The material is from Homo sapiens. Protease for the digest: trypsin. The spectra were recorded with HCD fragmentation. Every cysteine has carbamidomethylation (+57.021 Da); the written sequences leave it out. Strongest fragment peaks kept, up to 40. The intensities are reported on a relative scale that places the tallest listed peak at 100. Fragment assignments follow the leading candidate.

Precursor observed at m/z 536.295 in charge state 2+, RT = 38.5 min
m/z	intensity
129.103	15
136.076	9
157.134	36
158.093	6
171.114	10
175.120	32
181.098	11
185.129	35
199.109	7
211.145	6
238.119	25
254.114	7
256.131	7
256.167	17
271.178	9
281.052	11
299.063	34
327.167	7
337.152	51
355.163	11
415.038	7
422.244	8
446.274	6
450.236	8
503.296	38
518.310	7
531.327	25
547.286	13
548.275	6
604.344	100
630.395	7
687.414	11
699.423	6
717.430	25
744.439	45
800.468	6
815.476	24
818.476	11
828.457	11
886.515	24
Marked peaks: [(175.120, "y1 +R"), (446.274, "y4 +SAL"), (503.296, "y5 +G"), (604.344, "y6 +T"), (717.430, "y7 +L"), (818.476, "y8 +T"), (254.114, "b3 +[+42.0106]-GGP"), (355.163, "b4 +T"), (158.093, "y1-NH3"), (271.178, "y2-NH3"), (699.423, "y7-H2O"), (800.468, "y8-H2O"), (337.152, "b4-H2O"), (450.236, "b5-H2O"), (327.167, "a4"), (157.134, "AL-CO internal"), (171.114, "PT-CO internal"), (181.098, "PT-H2O internal"), (185.129, "AL internal"), (199.109, "PT internal"), (238.119, "GPT-H2O internal"), (256.131, "GPT internal")]
Match: [+42.0106]-GGPTLTGSALR
Reliability: very strong, 99%
Modified residues: acetylation on the N-terminus
Molecular formula: C45H78N14O16
Share of listed intensity explained: 62%
Protein match: von Willebrand factor A domain-containing protein 2 (VWA2, Q5GFL6)
Protein positions: 417-427
Precursor neutral mass: 1070.575 Da
Order not fixed by the main ion series: G1-P3, S8-L10